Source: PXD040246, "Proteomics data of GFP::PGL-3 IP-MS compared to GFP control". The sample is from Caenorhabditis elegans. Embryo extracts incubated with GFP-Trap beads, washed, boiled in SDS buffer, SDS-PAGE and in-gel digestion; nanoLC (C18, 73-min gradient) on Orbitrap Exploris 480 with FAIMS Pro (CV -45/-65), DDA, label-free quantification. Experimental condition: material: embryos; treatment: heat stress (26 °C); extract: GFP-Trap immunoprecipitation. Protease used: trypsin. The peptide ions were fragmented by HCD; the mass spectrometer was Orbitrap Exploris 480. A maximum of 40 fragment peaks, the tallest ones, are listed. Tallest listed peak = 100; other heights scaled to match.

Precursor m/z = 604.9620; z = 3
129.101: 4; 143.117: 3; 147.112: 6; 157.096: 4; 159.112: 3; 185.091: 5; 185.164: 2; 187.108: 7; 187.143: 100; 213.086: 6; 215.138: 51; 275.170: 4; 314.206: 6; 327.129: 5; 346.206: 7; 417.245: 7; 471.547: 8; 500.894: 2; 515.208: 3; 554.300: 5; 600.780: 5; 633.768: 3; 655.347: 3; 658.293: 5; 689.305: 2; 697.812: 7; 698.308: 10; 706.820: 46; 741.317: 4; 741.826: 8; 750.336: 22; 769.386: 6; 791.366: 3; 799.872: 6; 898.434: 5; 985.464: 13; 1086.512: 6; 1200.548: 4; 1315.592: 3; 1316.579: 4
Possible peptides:
- TLVSPDNTSENTHAAQK: confident
Modified residues: none
Mass error: -0.4 ppm
Matched intensity: 91%
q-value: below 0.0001
Protein: Uso1_p115_head domain-containing protein (uso-1, G5EGG0)
Position in protein: 356-372
Protein's organism: Caenorhabditis elegans
Residues the ladder does not order: T1-L2
Fragment annotation:
- y1-H2O, 129.10
- y1, 147.11
- int(SP-CO), 157.10
- int(VS-CO), 159.11
- int(SP), 185.09
- int(VS), 187.11
- a2, 187.14
- int(PD), 213.09
- b2, 215.14
- y2, 275.17
- b3, 314.21
- int(PDN), 327.13
- y3, 346.21
- y4, 417.25
- int(PDNTS), 515.21
- y5, 554.30
- y11++, 600.78
- y6, 655.35
- y12++, 658.29
- y13-H2O++, 697.81
- y13-NH3++, 698.31
- y13++, 706.82
- y14-NH3++, 741.83
- y14++, 750.34
- y7, 769.39
- y15++, 799.87
- y8, 898.43
- y9, 985.46
- y10, 1086.51
- y11, 1200.55